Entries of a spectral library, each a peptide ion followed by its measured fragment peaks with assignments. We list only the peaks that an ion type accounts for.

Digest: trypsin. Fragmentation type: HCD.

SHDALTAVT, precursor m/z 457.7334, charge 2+
(102.055; 20) y1-H2O;(110.071; 22) imm H;(120.066; 100) y1;(201.124; 13) y2-H2O;(207.088; 7) b2-H2O;(219.135; 15) y2;
(225.098; 34) b2;(253.094; 11) internal HD;(300.156; 5) internal DAL;(304.145; 7) b6-H2O++;(322.115; 7) b3-H2O;(340.125; 21) b3;
(411.162; 59) b4;(496.251; 7) a5;(524.246; 27) b5;(607.284; 57) b6-H2O;(625.295; 23) b6;(668.340; 8) a7;
(678.322; 61) b7-H2O;(696.332; 33) b7
Chance of being right: 0.99

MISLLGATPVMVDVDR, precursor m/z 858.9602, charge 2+
(104.053; 12) imm M;(169.134; 6) internal PV-CO;(173.129; 10) internal IS-CO;(175.119; 24) y1;(197.129; 5) internal PV;(201.124; 12) internal IS;
(217.137; 30) a2;(242.150; 3) internal LGA;(245.132; 18) b2;(296.197; 8) internal ISL-H2O;(314.154; 27) b3-H2O;(314.207; 12) internal ISL;
(332.164; 21) b3;(389.215; 14) y3;(417.253; 4) a4;(427.238; 17) b4-H2O;(445.248; 8) b4;(504.240; 5) y4;
(603.311; 3) y5;(734.352; 5) y6;(833.419; 3) y7;(930.472; 59) y8;(1031.520; 27) y9;(1102.557; 21) y10;
(1141.568; 7) y11-H2O;(1159.578; 100) y11;(1254.658; 3) y12-H2O;(1272.663; 32) y12;(1385.748; 5) y13;(1472.779; 13) y14
Chance of being right: 0.99

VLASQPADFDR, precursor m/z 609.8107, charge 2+
(101.071; 12) imm Q;(120.081; 4) imm F;(131.082; 3) internal AS-CO;(157.134; 4) internal LA-CO;(158.093; 3) y1-NH3;(159.077; 5) internal AS;
(169.098; 3) internal PA;(175.119; 27) y1;(185.129; 4) internal LA;(185.165; 60) a2;(198.088; 3) internal SQ-H2O;(213.160; 44) b2;
(216.098; 6) internal SQ;(269.124; 5) internal ASQ-H2O;(284.124; 4) internal PAD;(284.197; 10) b3;(287.135; 3) internal ASQ;(297.156; 3) internal QPA;
(353.220; 3) b4-H2O;(360.670; 8) y6++;(415.694; 5) y7-H2O++;(437.215; 20) y3;(546.222; 3) internal PADFD;(552.241; 5) y4;
(623.280; 6) y5;(703.305; 5) y6-NH3;(720.332; 100) y6;(831.364; 9) y7-NH3;(848.389; 7) y7;(935.423; 32) y8;
(988.451; 3) y9-H2O;(989.434; 3) y9-NH3;(1006.460; 60) y9;(1119.546; 5) y10
Chance of being right: 0.99

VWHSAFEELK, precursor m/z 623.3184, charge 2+
(102.055; 19) imm E;(110.071; 100) imm H;(120.081; 14) imm F;(129.102; 44) y1-H2O;(130.087; 26) y1-NH3;(147.113; 46) y1;
(159.077; 5) internal SA;(159.092; 10) imm W;(225.099; 10) internal HS;(231.099; 6) internal EE-CO;(241.082; 6) internal EE-H2O;(258.161; 13) a2;
(259.093; 12) internal EE;(260.197; 24) y2;(324.146; 10) internal WH;(371.229; 6) y3-H2O;(423.215; 16) b3;(471.739; 20) y8-H2O++;
(480.743; 41) y8++;(564.779; 5) y9-H2O++;(565.271; 9) y9-NH3++;(573.784; 8) y9++;(736.389; 14) y6;(823.421; 43) y7;
(857.400; 7) b7;(942.470; 6) y8-H2O;(960.481; 28) y8;(986.435; 7) b8
Chance of being right: 0.99